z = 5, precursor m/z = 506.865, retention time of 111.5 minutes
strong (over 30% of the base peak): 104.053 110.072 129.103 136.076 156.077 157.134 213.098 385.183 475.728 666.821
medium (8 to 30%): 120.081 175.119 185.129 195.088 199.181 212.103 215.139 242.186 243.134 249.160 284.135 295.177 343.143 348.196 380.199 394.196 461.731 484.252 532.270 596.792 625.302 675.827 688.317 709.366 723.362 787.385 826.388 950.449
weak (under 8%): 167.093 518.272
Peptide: ALNDHHVYLEGTLLKPNMVTAGH (99%)
Mods: none | Chemical formula: C112H176N32O33S | Calculated monoisotopic mass: 2529.2798 Da | Bond coverage: 14 of 22 | Residues the ladder does not order: A1-L2, N3-H6, L13-K15, P16-M18
Annotated peaks: y(4) at 385.183; y(1) at 156.077; y(2) at 213.098; H immonium at 110.072; a(2) at 157.134; Y immonium at 136.076; b(8)²⁺ at 475.728; b(12)-H2O²⁺ at 666.821; M immonium at 104.053; y(3) at 284.135; PN internal at 212.103; b(9)²⁺ at 532.270; b(10)²⁺ at 596.792; b(7) at 787.385; y(8) at 826.388; b(6) at 688.317; y(2)-H2O at 195.088; b(11)²⁺ at 625.302; PNM internal at 343.143; b(7)²⁺ at 394.196; b(8) at 950.449; b(2) at 185.129; TL internal at 215.139; y(5) at 484.252; b(13)-H2O²⁺ at 723.362; b(12)²⁺ at 675.827; LK internal at 242.186; LE internal at 243.134

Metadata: Organism: Homo sapiens. Experimental condition: method: Q Exactive, LC-MS/MS. Fragmentation type: HCD.